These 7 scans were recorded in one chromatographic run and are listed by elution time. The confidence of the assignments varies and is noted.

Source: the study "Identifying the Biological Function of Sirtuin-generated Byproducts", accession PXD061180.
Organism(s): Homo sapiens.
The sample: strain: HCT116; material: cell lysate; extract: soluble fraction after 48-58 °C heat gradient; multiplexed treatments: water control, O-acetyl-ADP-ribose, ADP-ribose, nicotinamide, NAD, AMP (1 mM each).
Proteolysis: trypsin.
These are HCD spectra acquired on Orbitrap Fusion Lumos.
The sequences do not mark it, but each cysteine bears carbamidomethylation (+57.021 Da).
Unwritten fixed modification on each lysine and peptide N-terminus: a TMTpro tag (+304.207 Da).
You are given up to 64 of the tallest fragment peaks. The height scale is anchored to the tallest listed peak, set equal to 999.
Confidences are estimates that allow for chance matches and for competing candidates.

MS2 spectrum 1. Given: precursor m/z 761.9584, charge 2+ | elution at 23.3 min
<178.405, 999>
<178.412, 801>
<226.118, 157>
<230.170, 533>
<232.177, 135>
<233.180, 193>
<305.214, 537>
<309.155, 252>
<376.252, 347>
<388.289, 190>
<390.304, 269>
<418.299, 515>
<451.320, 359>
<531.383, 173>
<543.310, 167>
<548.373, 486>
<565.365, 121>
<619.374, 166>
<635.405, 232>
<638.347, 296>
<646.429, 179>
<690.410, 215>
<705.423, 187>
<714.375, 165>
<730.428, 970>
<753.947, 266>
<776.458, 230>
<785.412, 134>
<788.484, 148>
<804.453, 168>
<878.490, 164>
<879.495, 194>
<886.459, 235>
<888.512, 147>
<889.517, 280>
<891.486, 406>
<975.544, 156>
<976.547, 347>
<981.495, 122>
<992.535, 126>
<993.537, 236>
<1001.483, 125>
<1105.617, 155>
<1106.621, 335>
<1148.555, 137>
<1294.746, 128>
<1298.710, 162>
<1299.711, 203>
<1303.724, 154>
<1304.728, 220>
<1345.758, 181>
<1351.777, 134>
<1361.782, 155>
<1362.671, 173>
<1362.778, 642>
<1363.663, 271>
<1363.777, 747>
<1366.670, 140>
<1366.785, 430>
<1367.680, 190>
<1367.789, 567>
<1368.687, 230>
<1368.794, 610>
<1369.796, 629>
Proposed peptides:
1. ILNGGESPK (almost certain)
Modifications: only the fixed ones
Monoisotopic mass: 1521.9012 Da
Explained intensity: 18%
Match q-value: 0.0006
Protein's organism: Homo sapiens
Annotation:
<178.405, 999> <n/a>
<178.412, 801> <n/a>
<226.118, 157> <n/a>
<230.170, 533> <n/a>
<232.177, 135> <n/a>
<233.180, 193> <n/a>
<305.214, 537> <tag ion>
<309.155, 252> <n/a>
<376.252, 347> <n/a>
<388.289, 190> <n/a>
<390.304, 269> <a1>
<418.299, 515> <b1>
<451.320, 359> <y1>
<531.383, 173> <b2>
<543.310, 167> <n/a>
<548.373, 486> <y2>
<565.365, 121> <n/a>
<619.374, 166> <n/a>
<635.405, 232> <y3>
<638.347, 296> <n/a>
<646.429, 179> <n/a>
<690.410, 215> <n/a>
<705.423, 187> <n/a>
<714.375, 165> <n/a>
<730.428, 970> <n/a>
<753.947, 266> <n/a>
<776.458, 230> <n/a>
<785.412, 134> <n/a>
<788.484, 148> <n/a>
<804.453, 168> <n/a>
<878.490, 164> <y6>
<879.495, 194> <n/a>
<886.459, 235> <n/a>
<888.512, 147> <b6>
<889.517, 280> <n/a>
<891.486, 406> <n/a>
<975.544, 156> <b7>
<976.547, 347> <n/a>
<981.495, 122> <n/a>
<992.535, 126> <y7>
<993.537, 236> <n/a>
<1001.483, 125> <n/a>
<1105.617, 155> <y8>
<1106.621, 335> <n/a>
<1148.555, 137> <n/a>
<1294.746, 128> <n/a>
<1298.710, 162> <n/a>
<1299.711, 203> <n/a>
<1303.724, 154> <n/a>
<1304.728, 220> <n/a>
<1345.758, 181> <n/a>
<1351.777, 134> <n/a>
<1361.782, 155> <n/a>
<1362.671, 173> <n/a>
<1362.778, 642> <n/a>
<1363.663, 271> <n/a>
<1363.777, 747> <n/a>
<1366.670, 140> <n/a>
<1366.785, 430> <n/a>
<1367.680, 190> <n/a>
<1367.789, 567> <n/a>
<1368.687, 230> <n/a>
<1368.794, 610> <n/a>
<1369.796, 629> <n/a>

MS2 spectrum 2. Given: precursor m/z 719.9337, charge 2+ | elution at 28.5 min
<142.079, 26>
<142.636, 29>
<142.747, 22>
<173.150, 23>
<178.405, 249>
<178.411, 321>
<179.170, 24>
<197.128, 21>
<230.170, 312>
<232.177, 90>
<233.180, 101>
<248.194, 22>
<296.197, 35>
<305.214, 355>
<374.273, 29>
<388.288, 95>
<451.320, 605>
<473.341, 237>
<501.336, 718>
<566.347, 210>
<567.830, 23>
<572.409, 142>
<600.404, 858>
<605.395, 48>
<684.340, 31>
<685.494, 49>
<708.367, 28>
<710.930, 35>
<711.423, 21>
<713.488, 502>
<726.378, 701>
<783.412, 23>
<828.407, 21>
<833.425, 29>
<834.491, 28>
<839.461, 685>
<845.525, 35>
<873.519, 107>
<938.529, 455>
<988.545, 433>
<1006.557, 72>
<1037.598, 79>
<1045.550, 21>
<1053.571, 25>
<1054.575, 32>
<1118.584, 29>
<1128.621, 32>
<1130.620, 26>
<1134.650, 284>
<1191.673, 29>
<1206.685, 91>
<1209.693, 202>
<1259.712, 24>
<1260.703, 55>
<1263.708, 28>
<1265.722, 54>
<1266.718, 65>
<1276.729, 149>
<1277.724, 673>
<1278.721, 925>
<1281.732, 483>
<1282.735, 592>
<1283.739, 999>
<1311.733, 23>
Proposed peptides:
1. PVVICDK (almost certain)
Modifications: only the fixed ones
Monoisotopic mass: 1437.8511 Da
Explained intensity: 49%
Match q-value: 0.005
Protein's organism: Homo sapiens
Annotation:
<142.079, 26> <n/a>
<142.636, 29> <n/a>
<142.747, 22> <n/a>
<173.150, 23> <n/a>
<178.405, 249> <n/a>
<178.411, 321> <n/a>
<179.170, 24> <n/a>
<197.128, 21> <n/a>
<230.170, 312> <n/a>
<232.177, 90> <n/a>
<233.180, 101> <n/a>
<248.194, 22> <n/a>
<296.197, 35> <n/a>
<305.214, 355> <tag ion>
<374.273, 29> <a1>
<388.288, 95> <n/a>
<451.320, 605> <y1>
<473.341, 237> <a2>
<501.336, 718> <b2>
<566.347, 210> <y2>
<567.830, 23> <n/a>
<572.409, 142> <a3>
<600.404, 858> <b3>
<605.395, 48> <n/a>
<684.340, 31> <n/a>
<685.494, 49> <a4>
<708.367, 28> <y3-18>
<710.930, 35> <p-18^2>
<711.423, 21> <p-17^2>
<713.488, 502> <b4>
<726.378, 701> <y3>
<783.412, 23> <n/a>
<828.407, 21> <n/a>
<833.425, 29> <n/a>
<834.491, 28> <n/a>
<839.461, 685> <y4>
<845.525, 35> <a5>
<873.519, 107> <b5>
<938.529, 455> <y5>
<988.545, 433> <b6>
<1006.557, 72> <n/a>
<1037.598, 79> <y6>
<1045.550, 21> <n/a>
<1053.571, 25> <n/a>
<1054.575, 32> <n/a>
<1118.584, 29> <n/a>
<1128.621, 32> <n/a>
<1130.620, 26> <n/a>
<1134.650, 284> <n/a>
<1191.673, 29> <n/a>
<1206.685, 91> <n/a>
<1209.693, 202> <n/a>
<1259.712, 24> <n/a>
<1260.703, 55> <n/a>
<1263.708, 28> <n/a>
<1265.722, 54> <n/a>
<1266.718, 65> <n/a>
<1276.729, 149> <n/a>
<1277.724, 673> <n/a>
<1278.721, 925> <n/a>
<1281.732, 483> <n/a>
<1282.735, 592> <n/a>
<1283.739, 999> <n/a>
<1311.733, 23> <n/a>

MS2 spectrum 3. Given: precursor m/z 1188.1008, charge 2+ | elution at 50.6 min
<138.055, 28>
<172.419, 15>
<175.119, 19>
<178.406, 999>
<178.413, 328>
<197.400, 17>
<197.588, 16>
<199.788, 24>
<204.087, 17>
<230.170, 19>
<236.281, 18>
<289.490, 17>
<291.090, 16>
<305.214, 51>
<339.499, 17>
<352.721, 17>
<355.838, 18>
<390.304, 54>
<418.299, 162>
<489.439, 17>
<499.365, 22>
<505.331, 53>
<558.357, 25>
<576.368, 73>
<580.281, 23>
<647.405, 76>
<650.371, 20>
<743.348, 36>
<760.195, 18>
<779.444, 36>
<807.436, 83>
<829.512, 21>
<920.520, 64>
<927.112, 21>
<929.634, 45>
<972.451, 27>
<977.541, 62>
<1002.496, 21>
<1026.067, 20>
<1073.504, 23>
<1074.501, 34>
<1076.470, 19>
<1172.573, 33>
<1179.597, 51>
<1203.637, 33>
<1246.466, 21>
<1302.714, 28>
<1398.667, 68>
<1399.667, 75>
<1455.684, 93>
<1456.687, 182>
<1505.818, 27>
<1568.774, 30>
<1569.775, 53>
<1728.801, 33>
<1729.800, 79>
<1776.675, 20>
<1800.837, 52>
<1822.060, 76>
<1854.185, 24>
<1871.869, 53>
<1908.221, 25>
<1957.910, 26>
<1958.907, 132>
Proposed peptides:
1. LSAACLGPEVTTQYGGQYR (almost certain)
Modifications: only the fixed ones
Monoisotopic mass: 2374.1912 Da
Explained intensity: 36%
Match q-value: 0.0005
Protein's organism: Homo sapiens
Annotation:
<138.055, 28> <n/a>
<172.419, 15> <n/a>
<175.119, 19> <y1>
<178.406, 999> <n/a>
<178.413, 328> <n/a>
<197.400, 17> <n/a>
<197.588, 16> <n/a>
<199.788, 24> <n/a>
<204.087, 17> <n/a>
<230.170, 19> <n/a>
<236.281, 18> <n/a>
<289.490, 17> <n/a>
<291.090, 16> <n/a>
<305.214, 51> <tag ion>
<339.499, 17> <n/a>
<352.721, 17> <n/a>
<355.838, 18> <n/a>
<390.304, 54> <a1>
<418.299, 162> <b1>
<489.439, 17> <n/a>
<499.365, 22> <n/a>
<505.331, 53> <b2>
<558.357, 25> <b3-18>
<576.368, 73> <b3>
<580.281, 23> <y5>
<647.405, 76> <b4>
<650.371, 20> <n/a>
<743.348, 36> <y6>
<760.195, 18> <n/a>
<779.444, 36> <a5>
<807.436, 83> <b5>
<829.512, 21> <n/a>
<920.520, 64> <b6>
<927.112, 21> <n/a>
<929.634, 45> <n/a>
<972.451, 27> <y8>
<977.541, 62> <b7>
<1002.496, 21> <n/a>
<1026.067, 20> <n/a>
<1073.504, 23> <y9>
<1074.501, 34> <n/a>
<1076.470, 19> <n/a>
<1172.573, 33> <y10>
<1179.597, 51> <p-17^2>
<1203.637, 33> <b9>
<1246.466, 21> <n/a>
<1302.714, 28> <b10>
<1398.667, 68> <y12>
<1399.667, 75> <y12 M+1>
<1455.684, 93> <y13>
<1456.687, 182> <n/a>
<1505.818, 27> <n/a>
<1568.774, 30> <y14>
<1569.775, 53> <y14 M+1>
<1728.801, 33> <y15>
<1729.800, 79> <n/a>
<1776.675, 20> <n/a>
<1800.837, 52> <n/a>
<1822.060, 76> <n/a>
<1854.185, 24> <n/a>
<1871.869, 53> <n/a>
<1908.221, 25> <n/a>
<1957.910, 26> <y18>
<1958.907, 132> <n/a>

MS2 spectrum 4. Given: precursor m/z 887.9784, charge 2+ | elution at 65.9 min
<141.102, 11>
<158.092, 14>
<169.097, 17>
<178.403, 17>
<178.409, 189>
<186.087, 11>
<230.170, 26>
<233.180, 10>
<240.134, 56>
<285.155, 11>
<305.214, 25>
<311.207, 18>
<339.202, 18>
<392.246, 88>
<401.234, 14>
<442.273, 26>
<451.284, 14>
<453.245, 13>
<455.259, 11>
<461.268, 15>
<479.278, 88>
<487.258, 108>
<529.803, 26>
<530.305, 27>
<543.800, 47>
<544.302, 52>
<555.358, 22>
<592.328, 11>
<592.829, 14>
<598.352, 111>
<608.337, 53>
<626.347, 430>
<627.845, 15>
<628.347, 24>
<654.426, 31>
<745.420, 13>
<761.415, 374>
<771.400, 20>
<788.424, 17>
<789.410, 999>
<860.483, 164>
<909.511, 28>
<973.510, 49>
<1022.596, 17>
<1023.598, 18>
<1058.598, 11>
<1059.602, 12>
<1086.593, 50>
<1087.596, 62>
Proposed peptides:
1. HLVM(+15.99)GDIPAAVNAF (more likely than not)
Annotation:
<141.102, 11> <n/a>
<158.092, 14> <n/a>
<169.097, 17> <n/a>
<178.403, 17> <n/a>
<178.409, 189> <n/a>
<186.087, 11> <n/a>
<230.170, 26> <n/a>
<233.180, 10> <n/a>
<240.134, 56> <n/a>
<285.155, 11> <n/a>
<305.214, 25> <tag ion>
<311.207, 18> <n/a>
<339.202, 18> <n/a>
<392.246, 88> <n/a>
<401.234, 14> <n/a>
<442.273, 26> <b1>
<451.284, 14> <n/a>
<453.245, 13> <n/a>
<455.259, 11> <n/a>
<461.268, 15> <n/a>
<479.278, 88> <n/a>
<487.258, 108> <n/a>
<529.803, 26> <n/a>
<530.305, 27> <n/a>
<543.800, 47> <b7^2>
<544.302, 52> <b7^2 M+1>
<555.358, 22> <b2>
<592.328, 11> <b8^2>
<592.829, 14> <b8^2 M+1>
<598.352, 111> <n/a>
<608.337, 53> <n/a>
<626.347, 430> <n/a>
<627.845, 15> <b9^2>
<628.347, 24> <n/a>
<654.426, 31> <b3>
<745.420, 13> <n/a>
<761.415, 374> <n/a>
<771.400, 20> <n/a>
<788.424, 17> <n/a>
<789.410, 999> <n/a>
<860.483, 164> <n/a>
<909.511, 28> <b6-64>
<973.510, 49> <b6>
<1022.596, 17> <b7-64>
<1023.598, 18> <b7-64 M+1>
<1058.598, 11> <a7>
<1059.602, 12> <a7 M+1>
<1086.593, 50> <b7>
<1087.596, 62> <b7 M+1>

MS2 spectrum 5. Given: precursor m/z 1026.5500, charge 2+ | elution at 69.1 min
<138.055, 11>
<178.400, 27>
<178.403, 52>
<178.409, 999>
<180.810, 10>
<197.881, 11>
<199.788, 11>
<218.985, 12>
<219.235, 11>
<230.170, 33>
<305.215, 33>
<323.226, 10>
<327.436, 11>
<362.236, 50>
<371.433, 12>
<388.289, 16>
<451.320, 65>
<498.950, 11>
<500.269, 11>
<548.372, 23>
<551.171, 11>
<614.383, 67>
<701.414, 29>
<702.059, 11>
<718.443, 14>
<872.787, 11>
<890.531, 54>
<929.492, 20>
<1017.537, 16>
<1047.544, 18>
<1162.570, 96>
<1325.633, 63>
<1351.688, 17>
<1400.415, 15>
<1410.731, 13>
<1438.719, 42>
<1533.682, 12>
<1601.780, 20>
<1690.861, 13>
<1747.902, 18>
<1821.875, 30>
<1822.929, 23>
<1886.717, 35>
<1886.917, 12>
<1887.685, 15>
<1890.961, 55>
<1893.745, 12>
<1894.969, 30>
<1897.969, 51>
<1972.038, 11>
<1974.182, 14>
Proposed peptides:
1. GPLEW(+31.99)QDYIYK (highly likely)
Modifications: dioxidation on W5
Monoisotopic mass: 2051.0861 Da
Explained intensity: 26%
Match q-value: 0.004
Protein's organism: Homo sapiens
Annotation:
<138.055, 11> <n/a>
<178.400, 27> <n/a>
<178.403, 52> <n/a>
<178.409, 999> <n/a>
<180.810, 10> <n/a>
<197.881, 11> <n/a>
<199.788, 11> <n/a>
<218.985, 12> <n/a>
<219.235, 11> <n/a>
<230.170, 33> <n/a>
<305.215, 33> <tag ion>
<323.226, 10> <n/a>
<327.436, 11> <n/a>
<362.236, 50> <b1>
<371.433, 12> <n/a>
<388.289, 16> <n/a>
<451.320, 65> <y1>
<498.950, 11> <n/a>
<500.269, 11> <n/a>
<548.372, 23> <n/a>
<551.171, 11> <n/a>
<614.383, 67> <y2>
<701.414, 29> <b4>
<702.059, 11> <n/a>
<718.443, 14> <n/a>
<872.787, 11> <n/a>
<890.531, 54> <y4>
<929.492, 20> <n/a>
<1017.537, 16> <p-18^2>
<1047.544, 18> <b6>
<1162.570, 96> <b7>
<1325.633, 63> <b8>
<1351.688, 17> <y7>
<1400.415, 15> <n/a>
<1410.731, 13> <a9>
<1438.719, 42> <b9>
<1533.682, 12> <n/a>
<1601.780, 20> <b10>
<1690.861, 13> <y10>
<1747.902, 18> <n/a>
<1821.875, 30> <n/a>
<1822.929, 23> <n/a>
<1886.717, 35> <n/a>
<1886.917, 12> <n/a>
<1887.685, 15> <n/a>
<1890.961, 55> <n/a>
<1893.745, 12> <n/a>
<1894.969, 30> <n/a>
<1897.969, 51> <n/a>
<1972.038, 11> <n/a>
<1974.182, 14> <n/a>

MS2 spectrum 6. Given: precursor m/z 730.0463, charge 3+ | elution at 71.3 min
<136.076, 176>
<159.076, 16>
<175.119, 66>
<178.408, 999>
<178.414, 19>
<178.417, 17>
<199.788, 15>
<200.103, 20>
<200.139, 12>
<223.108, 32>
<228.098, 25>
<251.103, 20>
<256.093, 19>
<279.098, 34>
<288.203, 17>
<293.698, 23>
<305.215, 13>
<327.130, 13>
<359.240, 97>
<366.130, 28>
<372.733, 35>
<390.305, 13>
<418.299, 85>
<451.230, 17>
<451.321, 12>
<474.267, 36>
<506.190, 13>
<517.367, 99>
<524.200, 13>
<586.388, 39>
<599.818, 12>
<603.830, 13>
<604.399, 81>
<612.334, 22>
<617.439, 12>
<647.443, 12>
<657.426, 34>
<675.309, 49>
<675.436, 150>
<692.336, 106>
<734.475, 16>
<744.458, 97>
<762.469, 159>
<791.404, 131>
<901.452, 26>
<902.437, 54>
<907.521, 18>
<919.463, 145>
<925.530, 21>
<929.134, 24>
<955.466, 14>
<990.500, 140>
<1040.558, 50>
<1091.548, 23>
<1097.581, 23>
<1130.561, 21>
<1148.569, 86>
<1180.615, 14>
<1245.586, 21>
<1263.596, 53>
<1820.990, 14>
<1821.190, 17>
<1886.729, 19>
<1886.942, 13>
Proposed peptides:
1. LVSASYDGTAQVW(+31.99)DALR (highly likely)
Modifications: dioxidation on W13
Monoisotopic mass: 2187.1133 Da
Explained intensity: 63%
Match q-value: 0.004
Protein's organism: Homo sapiens
Annotation:
<136.076, 176> <Imm-Y>
<159.076, 16> <SA internal>
<175.119, 66> <y1>
<178.408, 999> <n/a>
<178.414, 19> <n/a>
<178.417, 17> <n/a>
<199.788, 15> <n/a>
<200.103, 20> <AQ internal>
<200.139, 12> <n/a>
<223.108, 32> <SY-28 internal>
<228.098, 25> <n/a>
<251.103, 20> <SY internal>
<256.093, 19> <n/a>
<279.098, 34> <YD internal>
<288.203, 17> <y2>
<293.698, 23> <n/a>
<305.215, 13> <tag ion>
<327.130, 13> <n/a>
<359.240, 97> <y3>
<366.130, 28> <SYD internal>
<372.733, 35> <n/a>
<390.305, 13> <a1>
<418.299, 85> <b1>
<451.230, 17> <y7-18^2>
<451.321, 12> <n/a>
<474.267, 36> <y4>
<506.190, 13> <n/a>
<517.367, 99> <b2>
<524.200, 13> <n/a>
<586.388, 39> <b3-18>
<599.818, 12> <n/a>
<603.830, 13> <n/a>
<604.399, 81> <b3>
<612.334, 22> <n/a>
<617.439, 12> <n/a>
<647.443, 12> <a4>
<657.426, 34> <b4-18>
<675.309, 49> <y5-17>
<675.436, 150> <b4>
<692.336, 106> <y5>
<734.475, 16> <a5>
<744.458, 97> <b5-18>
<762.469, 159> <b5>
<791.404, 131> <y6>
<901.452, 26> <y7-18>
<902.437, 54> <y7-17>
<907.521, 18> <b6-18>
<919.463, 145> <y7>
<925.530, 21> <b6>
<929.134, 24> <n/a>
<955.466, 14> <n/a>
<990.500, 140> <y8>
<1040.558, 50> <b7>
<1091.548, 23> <y9>
<1097.581, 23> <b8>
<1130.561, 21> <y10-18>
<1148.569, 86> <y10>
<1180.615, 14> <b9-18>
<1245.586, 21> <y11-18>
<1263.596, 53> <y11>
<1820.990, 14> <n/a>
<1821.190, 17> <n/a>
<1886.729, 19> <n/a>
<1886.942, 13> <n/a>

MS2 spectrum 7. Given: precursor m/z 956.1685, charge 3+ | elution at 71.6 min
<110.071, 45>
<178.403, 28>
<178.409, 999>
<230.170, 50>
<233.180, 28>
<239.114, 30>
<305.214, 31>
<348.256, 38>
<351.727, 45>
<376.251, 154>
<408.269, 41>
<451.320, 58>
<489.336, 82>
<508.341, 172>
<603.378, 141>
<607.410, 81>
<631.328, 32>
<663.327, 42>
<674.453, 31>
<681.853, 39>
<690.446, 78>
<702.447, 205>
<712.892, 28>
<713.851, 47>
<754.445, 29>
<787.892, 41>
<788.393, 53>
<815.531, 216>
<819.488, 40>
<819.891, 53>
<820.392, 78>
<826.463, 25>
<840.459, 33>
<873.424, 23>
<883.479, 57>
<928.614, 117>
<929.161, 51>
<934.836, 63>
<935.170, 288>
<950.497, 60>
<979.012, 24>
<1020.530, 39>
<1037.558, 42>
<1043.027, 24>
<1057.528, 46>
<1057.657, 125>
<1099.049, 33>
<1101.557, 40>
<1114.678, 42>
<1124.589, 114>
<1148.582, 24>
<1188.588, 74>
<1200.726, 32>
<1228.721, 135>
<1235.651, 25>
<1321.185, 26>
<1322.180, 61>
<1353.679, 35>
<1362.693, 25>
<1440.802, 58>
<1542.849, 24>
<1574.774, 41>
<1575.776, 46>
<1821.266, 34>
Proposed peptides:
1. AINVLLEGNPDTHSW(+31.99)EM(+15.99)VGK (highly likely)
Modifications: dioxidation on W15 and oxidation on M17
Monoisotopic mass: 2865.4828 Da
Explained intensity: 59%
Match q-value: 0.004
Protein's organism: Homo sapiens
Annotation:
<110.071, 45> <Imm-H>
<178.403, 28> <n/a>
<178.409, 999> <n/a>
<230.170, 50> <n/a>
<233.180, 28> <n/a>
<239.114, 30> <TH internal>
<305.214, 31> <tag ion>
<348.256, 38> <a1>
<351.727, 45> <n/a>
<376.251, 154> <b1>
<408.269, 41> <n/a>
<451.320, 58> <y1>
<489.336, 82> <b2>
<508.341, 172> <y2>
<603.378, 141> <b3>
<607.410, 81> <y3>
<631.328, 32> <y8-64^2>
<663.327, 42> <y8^2>
<674.453, 31> <a4>
<681.853, 39> <y9-64^2>
<690.446, 78> <y4-64>
<702.447, 205> <b4>
<712.892, 28> <n/a>
<713.851, 47> <y9^2>
<754.445, 29> <y4>
<787.892, 41> <y11-64^2>
<788.393, 53> <y11-64^2 M+1>
<815.531, 216> <b5>
<819.488, 40> <y5-64>
<819.891, 53> <y11^2>
<820.392, 78> <y11^2 M+1>
<826.463, 25> <n/a>
<840.459, 33> <n/a>
<873.424, 23> <n/a>
<883.479, 57> <y5>
<928.614, 117> <b6>
<929.161, 51> <n/a>
<934.836, 63> <p-64^3>
<935.170, 288> <n/a>
<950.497, 60> <p-17^3>
<979.012, 24> <n/a>
<1020.530, 39> <n/a>
<1037.558, 42> <y6-64>
<1043.027, 24> <n/a>
<1057.528, 46> <n/a>
<1057.657, 125> <b7>
<1099.049, 33> <n/a>
<1101.557, 40> <y6>
<1114.678, 42> <b8>
<1124.589, 114> <y7-64>
<1148.582, 24> <n/a>
<1188.588, 74> <y7>
<1200.726, 32> <a9>
<1228.721, 135> <b9>
<1235.651, 25> <n/a>
<1321.185, 26> <n/a>
<1322.180, 61> <n/a>
<1353.679, 35> <n/a>
<1362.693, 25> <y9-64>
<1440.802, 58> <b11>
<1542.849, 24> <n/a>
<1574.774, 41> <y11-64>
<1575.776, 46> <y11-64 M+1>
<1821.266, 34> <n/a>